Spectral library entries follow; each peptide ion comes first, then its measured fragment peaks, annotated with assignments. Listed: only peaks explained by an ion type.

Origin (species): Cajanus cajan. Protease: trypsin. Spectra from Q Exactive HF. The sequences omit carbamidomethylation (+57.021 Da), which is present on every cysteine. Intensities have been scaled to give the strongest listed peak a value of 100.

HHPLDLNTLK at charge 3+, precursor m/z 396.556
* 130.087;25 "y1-17"
* 147.113;39 "y1"
* 247.129;19 "a2"
* 260.197;21 "y2"
* 275.125;100 "b2"
* 300.648;15 "b5(2+)"
* 326.171;16 "int(PLD)"
* 354.167;16 "b3-18"
* 475.288;20 "y4"
* 600.290;20 "b5"
* 703.398;22 "y6"
Estimated confidence: 0.99

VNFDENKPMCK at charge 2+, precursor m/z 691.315
* 130.086;11 "y1-17"
* 147.113;24 "y1"
* 197.092;10 "b2-17"
* 214.118;39 "b2"
* 307.143;38 "y2"
* 389.132;10 "int(PMC)"
* 535.237;100 "y4"
* 663.332;10 "y5"
* 906.421;21 "y7"
* 1021.449;32 "y8"
* 1168.513;24 "y9"
Estimated confidence: 0.99

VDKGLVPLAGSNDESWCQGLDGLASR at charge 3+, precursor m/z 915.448
* 159.092;26 "immonium W"
* 175.119;15 "y1"
* 183.149;18 "int(PL-28)"
* 211.144;11 "int(PL)"
* 262.151;19 "y2"
* 282.181;11 "int(PLA)"
* 333.188;31 "y3"
* 398.275;16 "int(KGLV)"
* 400.219;10 "b4"
* 503.293;93 "y5"
* 513.303;36 "b5"
* 584.379;15 "a6"
* 612.371;63 "b6"
* 618.320;46 "y6"
* 731.402;18 "y7"
* 788.426;100 "y8"
* 822.510;10 "b8"
* 893.542;11 "b9"
* 899.459;28 "y9-17"
* 1059.490;12 "y10-17"
* 1076.514;78 "y10"
* 1262.596;27 "y11"
* 1349.627;35 "y12"
* 1478.667;9 "y13"
Estimated confidence: 0.99

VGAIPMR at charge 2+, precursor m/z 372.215
* 157.097;32 "b2"
* 157.109;2 "y1-18"
* 157.133;7 "int(AI-28)"
* 158.092;4 "y1-17"
* 175.119;31 "y1"
* 185.129;1 "int(AI)"
* 201.105;8 "int(PM-28)"
* 228.134;19 "b3"
* 229.101;8 "int(PM)"
* 242.150;1 "int(GAI)"
* 289.133;7 "y2-17"
* 306.160;4 "y2"
* 339.202;1 "int(GAIP)"
* 385.201;3 "y3-18"
* 386.185;37 "y3-17"
* 403.212;64 "y3"
* 499.270;2 "y4-17"
* 516.296;13 "y4"
* 587.334;25 "y5"
* 627.328;2 "y6-17"
* 644.355;100 "y6"
Estimated confidence: 0.99

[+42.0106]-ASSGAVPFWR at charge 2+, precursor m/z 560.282
* 159.092;7 "immonium W"
* 175.119;37 "y1"
* 197.129;12 "int(VP)"
* 270.108;9 "b3-18"
* 327.129;47 "b4-18"
* 344.171;9 "y2-17"
* 345.140;15 "b4"
* 508.265;8 "y3"
* 588.289;22 "y4-17"
* 605.318;100 "y4"
* 704.387;28 "y5"
* 832.449;48 "y7"
Estimated confidence: 0.99

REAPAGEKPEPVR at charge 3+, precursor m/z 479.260
* 175.119;15 "y1"
* 227.103;4 "int(PE)"
* 240.134;6 "int(APA)"
* 299.171;5 "y5(2+)"
* 354.213;7 "y3-17"
* 357.186;7 "b3"
* 371.241;42 "y3"
* 497.284;6 "a5"
* 500.281;13 "y4"
* 525.276;6 "b5"
* 554.304;5 "a6"
* 582.297;22 "b6"
* 597.336;100 "y5"
* 683.347;45 "a7"
* 711.342;39 "b7"
* 725.426;4 "y6"
* 839.437;15 "b8"
* 911.497;5 "y8"
Estimated confidence: 0.99